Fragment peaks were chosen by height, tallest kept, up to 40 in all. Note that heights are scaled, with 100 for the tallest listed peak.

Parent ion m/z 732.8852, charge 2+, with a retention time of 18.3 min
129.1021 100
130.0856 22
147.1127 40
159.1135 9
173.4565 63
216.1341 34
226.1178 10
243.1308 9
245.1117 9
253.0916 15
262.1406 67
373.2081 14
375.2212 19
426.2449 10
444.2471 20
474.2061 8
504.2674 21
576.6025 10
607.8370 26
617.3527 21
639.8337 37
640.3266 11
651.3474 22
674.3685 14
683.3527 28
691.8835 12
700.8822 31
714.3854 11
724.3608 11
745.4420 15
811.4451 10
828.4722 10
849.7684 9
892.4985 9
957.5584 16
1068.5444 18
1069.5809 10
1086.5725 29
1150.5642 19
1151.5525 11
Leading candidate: VSKEEM(ox)KIEIDK, 0.99
PTMs: oxidation on M6 | Formula: C62H109N15O23S | Calculated mass: 1463.7541 Da | Mass error: +1.2 ppm | Share of listed intensity explained: 65% | Protein: Fe(3+) ions import ATP-binding protein FbpC (fbpC, Q8RGC8) | Location: 106-117 | Species: Fusobacterium nucleatum
Marked peaks:
129.1021,y1-H2O
130.0856,y1-NH3
147.1127,y1
159.1135,a2
216.1341,int. SK
245.1117,y2-NH3
262.1406,y2
375.2212,y3
444.2471,b4
504.2674,y4
607.8370,y10-CH4SO++
617.3527,y5
639.8337,y10++
683.3527,y11++
700.8822,p-CH4SO++
724.3608,p-NH3++
745.4420,y6
1086.5725,y9-CH4SO
1150.5642,y9

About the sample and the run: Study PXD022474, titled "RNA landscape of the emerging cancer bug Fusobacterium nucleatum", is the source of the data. This one is from Fusobacterium nucleatum subsp. nucleatum ATCC 23726. The sample: strain: ATCC 23726. Protease used: trypsin. The mass spectrometer used was Orbitrap Fusion, with HCD as the fragmentation method.